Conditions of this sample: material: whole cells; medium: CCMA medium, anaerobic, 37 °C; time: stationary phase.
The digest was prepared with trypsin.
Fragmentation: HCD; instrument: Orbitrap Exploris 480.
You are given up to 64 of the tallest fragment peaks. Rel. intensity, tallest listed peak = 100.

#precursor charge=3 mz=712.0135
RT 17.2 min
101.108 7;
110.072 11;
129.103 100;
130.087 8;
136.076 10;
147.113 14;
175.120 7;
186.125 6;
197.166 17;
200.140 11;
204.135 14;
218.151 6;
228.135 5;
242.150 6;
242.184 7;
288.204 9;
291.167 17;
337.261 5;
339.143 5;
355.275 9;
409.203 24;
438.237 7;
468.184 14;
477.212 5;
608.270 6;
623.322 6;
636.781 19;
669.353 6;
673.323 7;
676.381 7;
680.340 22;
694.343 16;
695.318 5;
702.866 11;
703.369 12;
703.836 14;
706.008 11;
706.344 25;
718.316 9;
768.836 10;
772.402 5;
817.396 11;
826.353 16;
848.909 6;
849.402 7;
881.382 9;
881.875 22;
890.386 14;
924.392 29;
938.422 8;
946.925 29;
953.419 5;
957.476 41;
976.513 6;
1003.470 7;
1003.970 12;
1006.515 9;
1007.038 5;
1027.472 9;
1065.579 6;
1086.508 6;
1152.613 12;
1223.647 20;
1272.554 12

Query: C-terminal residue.
That is lysine (K).

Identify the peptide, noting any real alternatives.
KIIQDTYGGM(+15.99)GHHGGGAFSGK (0.98)

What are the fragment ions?
147.113 y1 | 204.135 y2 | 291.167 y3 | 438.237 y4 | 623.322 y7 | 680.340 y8 | 817.396 y9 | 409.203 y9(2+) | 608.270 y13(2+) | 1272.554 y14 | 636.781 y14(2+) | 718.316 y15(2+) | 768.836 y16(2+) | 826.353 y17(2+) | 890.386 y18(2+) | 946.925 y19(2+) | 1003.470 y20(2+) | 242.184 b2 | 355.275 b3 | 976.513 b9 | 848.909 b17(2+) | 129.103 y1-18 | 130.087 y1-17 | 186.125 y2-18 | 881.382 y18-18(2+) | 881.875 y18-17(2+) | 938.422 y19-17(2+) | 337.261 b3-18 | 101.108 a1 | 706.008 parent-18(3+) | 706.344 parent-17(3+) | 242.150 internal IQ | 110.072 immonium H | 136.076 immonium Y | 1003.970 y20(2+)+i

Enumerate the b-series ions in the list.
b2, b3, b9 and b17.

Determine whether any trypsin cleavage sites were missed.
The number of missed sites is 1: after K1.

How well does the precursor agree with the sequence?
Compared with the calculated m/z (712.0093), the error amounts to +5.9 ppm.

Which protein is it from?
S-adenosylmethionine synthase (metK, Q729A3, Nitratidesulfovibrio vulgaris), residues 252 to 272.